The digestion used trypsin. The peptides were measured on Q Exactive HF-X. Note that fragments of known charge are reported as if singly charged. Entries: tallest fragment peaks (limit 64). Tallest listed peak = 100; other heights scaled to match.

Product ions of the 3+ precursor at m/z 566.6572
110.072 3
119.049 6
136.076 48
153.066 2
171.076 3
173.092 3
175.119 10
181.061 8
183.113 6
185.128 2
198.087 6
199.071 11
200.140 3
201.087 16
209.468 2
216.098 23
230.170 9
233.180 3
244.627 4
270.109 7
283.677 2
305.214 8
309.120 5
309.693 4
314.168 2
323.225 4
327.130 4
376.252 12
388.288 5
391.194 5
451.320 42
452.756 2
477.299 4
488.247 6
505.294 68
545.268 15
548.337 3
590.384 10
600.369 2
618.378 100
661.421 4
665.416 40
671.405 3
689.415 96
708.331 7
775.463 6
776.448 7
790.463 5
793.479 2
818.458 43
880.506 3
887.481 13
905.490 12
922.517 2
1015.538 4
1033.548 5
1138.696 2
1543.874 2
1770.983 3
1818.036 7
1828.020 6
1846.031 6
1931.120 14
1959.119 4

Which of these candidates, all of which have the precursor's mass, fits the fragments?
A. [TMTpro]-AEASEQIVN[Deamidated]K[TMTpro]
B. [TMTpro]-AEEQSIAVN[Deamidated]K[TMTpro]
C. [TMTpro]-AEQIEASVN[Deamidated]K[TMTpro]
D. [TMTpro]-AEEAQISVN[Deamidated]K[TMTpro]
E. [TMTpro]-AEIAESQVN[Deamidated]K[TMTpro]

(E)

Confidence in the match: 98%
Fragment ions:
y1: 451.320
y2^2: 283.677
y3: 665.416
y4: 793.479
y5: 880.506
b1: 376.252
b2: 505.294
b3: 618.378
b4: 689.415
b5: 818.458
b6: 905.490
b7: 1033.548
y2-18: 548.337
y4-18: 775.463
y4-17: 776.448
b3-18: 600.369
b4-18: 671.405
b6-18: 887.481
b7-18: 1015.538
a2: 477.299
a3: 590.384
a4: 661.421
a5: 790.463
internal AE-28: 173.092
internal IA: 185.128
internal SQ-18: 198.087
internal AE: 201.087
internal SQ: 216.098
internal EIA: 314.168
cleaved tag: 305.214